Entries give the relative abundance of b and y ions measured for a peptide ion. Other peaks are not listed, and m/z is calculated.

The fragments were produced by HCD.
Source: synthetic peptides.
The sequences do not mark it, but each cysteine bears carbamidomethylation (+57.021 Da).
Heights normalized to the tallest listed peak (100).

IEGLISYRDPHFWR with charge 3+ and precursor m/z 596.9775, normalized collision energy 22
371.693 100.0% = y5 2+, 773.899 87.1% = y12 2+, 1047.547 45.5% = b9, 838.421 32.8% = y13 2+, 243.134 22.5% = b2, 688.847 22.5% = y10 2+, 632.305 17.4% = y9 2+, 742.378 6.6% = y5,
413.239 6.1% = b4, 300.155 6.0% = b3, 745.389 4.7% = y11 2+, 508.267 3.3% = y3, 588.789 3.0% = y8 2+, 641.333 2.6% = b11 2+, 323.166 2.2% = y4 2+, 526.324 0.6% = b5

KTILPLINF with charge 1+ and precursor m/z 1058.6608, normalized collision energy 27
603.350 100.0% = y5, 779.539 61.5% = b7, 716.434 19.1% = y6, 666.455 13.8% = b6, 456.318 13.3% = b4, 893.582 13.3% = b8, 506.297 8.1% = y4

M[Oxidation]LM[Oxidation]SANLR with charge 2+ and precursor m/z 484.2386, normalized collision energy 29
560.315 100.0% = y5, 707.350 98.1% = y6, 261.127 34.4% = b2, 473.283 20.9% = y4, 402.246 17.4% = y3, 820.435 16.2% = y7, 410.721 14.6% = y7 2+, 408.162 14.6% = b3,
175.119 12.1% = y1, 354.179 8.6% = y6 2+, 288.203 8.5% = y2

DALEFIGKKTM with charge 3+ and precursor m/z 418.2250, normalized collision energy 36
564.317 100.0% = y5, 187.071 91.3% = b2, 412.739 69.6% = y7 2+, 477.260 61.4% = y8 2+, 379.201 56.4% = y3, 150.058 46.3% = y1, 677.401 38.2% = y6, 339.204 34.4% = y6 2+,
533.802 34.0% = y9 2+, 251.106 33.0% = y2, 824.470 32.8% = y7, 254.152 23.2% = y4 2+, 507.296 14.3% = y4, 282.662 13.1% = y5 2+, 300.155 9.1% = b3, 953.512 8.9% = y8,
429.198 5.4% = b4, 569.320 3.5% = y10 2+

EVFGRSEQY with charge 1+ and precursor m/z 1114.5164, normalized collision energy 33
805.384 100.0% = b7, 933.442 63.6% = b8, 589.309 61.0% = b5, 985.474 59.0% = y8, 229.118 20.8% = b2, 886.405 19.1% = y7, 676.341 18.3% = b6, 739.337 16.5% = y6,
310.140 12.9% = y2, 376.187 9.9% = b3, 682.315 9.6% = y5, 526.214 5.7% = y4, 433.208 3.2% = b4, 182.081 3.2% = y1

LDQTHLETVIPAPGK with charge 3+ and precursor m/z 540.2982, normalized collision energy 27
469.277 100.0% = y5, 301.187 54.2% = y3, 753.402 33.3% = y14 2+, 1037.526 25.5% = b9, 235.142 24.2% = y5 2+, 582.361 16.7% = y6, 938.458 14.4% = b8, 695.888 13.5% = y13 2+,
469.733 9.4% = b8 2+, 229.118 9.0% = b2, 519.267 7.2% = b9 2+, 291.684 6.2% = y6 2+, 631.859 5.4% = y12 2+, 837.410 5.1% = b7, 372.224 5.0% = y4, 782.477 4.9% = y8,
1150.610 4.2% = b10, 581.335 3.7% = y11 2+, 681.429 3.6% = y7, 419.209 3.5% = b7 2+, 595.283 3.5% = b5, 708.367 2.6% = b6, 708.380 2.6% = b13 2+, 911.520 2.5% = y9,
204.134 1.6% = y2, 575.809 1.5% = b10 2+, 147.113 1.4% = y1, 1024.604 1.3% = y10, 357.177 1.0% = b3, 354.687 0.6% = b6 2+, 298.145 0.5% = b5 2+, 1161.663 0.4% = y11,
391.742 0.3% = y8 2+, 458.225 0.3% = b4, 624.335 0.3% = b11 2+, 659.854 0.1% = b12 2+

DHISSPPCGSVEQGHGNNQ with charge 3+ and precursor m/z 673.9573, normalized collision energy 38
253.093 100.0% = b2, 540.241 55.9% = b5, 366.177 47.8% = b3, 147.076 20.1% = y1, 637.294 16.5% = b6, 626.264 15.4% = y6, 453.209 14.1% = b4, 319.151 13.9% = b6 2+,
569.243 10.1% = y5, 883.365 6.7% = y8, 367.677 6.6% = b7 2+, 261.119 6.4% = y2, 1038.431 3.8% = b10, 982.434 3.6% = y9, 476.203 3.6% = b9 2+, 1126.487 3.5% = y11,
734.347 3.3% = b7, 894.377 3.3% = b8, 754.323 3.2% = y7, 432.184 2.4% = y4, 519.719 2.3% = b10 2+, 951.399 2.1% = b9, 447.692 1.6% = b8 2+, 442.186 1.3% = y8 2+,
375.162 1.1% = y3, 1069.466 1.0% = y10, 127.050 1.0% = b2 2+

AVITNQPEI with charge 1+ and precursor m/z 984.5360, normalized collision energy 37
171.113 100.0% = b2, 358.197 92.2% = y3, 284.197 43.1% = b3, 385.245 25.8% = b4, 627.346 13.5% = b6, 499.287 10.8% = b5, 261.145 10.1% = y2

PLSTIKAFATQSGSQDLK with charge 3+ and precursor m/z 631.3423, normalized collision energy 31
841.441 100.0% = y16 2+, 734.368 92.9% = y7, 211.144 73.6% = b2, 260.197 48.2% = y2, 647.336 43.5% = y6, 897.983 34.1% = y17 2+, 963.474 29.9% = y9, 147.113 29.1% = y1,
862.427 27.2% = y8, 1252.617 22.2% = y12, 690.859 21.4% = y13 2+, 1181.580 18.9% = y11, 298.176 16.2% = b3, 1034.511 15.8% = y10, 747.402 13.6% = y14 2+, 929.545 13.2% = b9,
797.925 11.8% = y15 2+, 375.224 11.0% = y3, 512.308 9.6% = b5, 590.314 9.6% = y5, 399.224 9.5% = b4, 711.440 9.1% = b7, 503.282 6.5% = y4, 1030.593 6.4% = b10,
515.800 6.1% = b10 2+, 640.403 4.8% = b6

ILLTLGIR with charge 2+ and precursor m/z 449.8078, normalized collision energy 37
672.440 100.0% = y6, 559.356 49.3% = y5, 227.175 31.7% = b2, 785.524 28.5% = y7, 175.119 20.3% = y1, 458.309 18.1% = y4, 345.224 13.7% = y3, 288.203 1.9% = y2,
340.259 0.6% = b3, 229.658 0.3% = y4 2+

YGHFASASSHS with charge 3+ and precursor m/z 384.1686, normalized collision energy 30
417.173 100.0% = y4, 243.109 99.9% = y2, 358.151 89.3% = b3, 488.210 61.1% = y5, 330.141 52.7% = y3, 575.242 42.2% = y6, 646.279 30.8% = y7, 576.257 25.6% = b5,
505.219 24.7% = b4, 793.348 24.0% = y8, 494.218 12.6% = y10 2+, 106.050 11.1% = y1, 663.289 7.9% = b6, 253.113 4.9% = b4 2+, 323.643 3.6% = y7 2+

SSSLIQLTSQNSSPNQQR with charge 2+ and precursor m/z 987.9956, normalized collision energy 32
1246.577 100.0% = y11, 642.332 58.5% = y5, 1359.661 54.7% = y12, 1145.529 54.4% = y10, 1487.720 48.0% = y13, 930.439 29.1% = y8, 375.187 24.8% = b4, 816.396 24.6% = y7,
729.364 22.3% = y6, 488.271 21.2% = b5, 303.178 17.5% = y2, 262.103 14.7% = b3, 175.119 12.1% = y1, 1058.497 11.0% = y9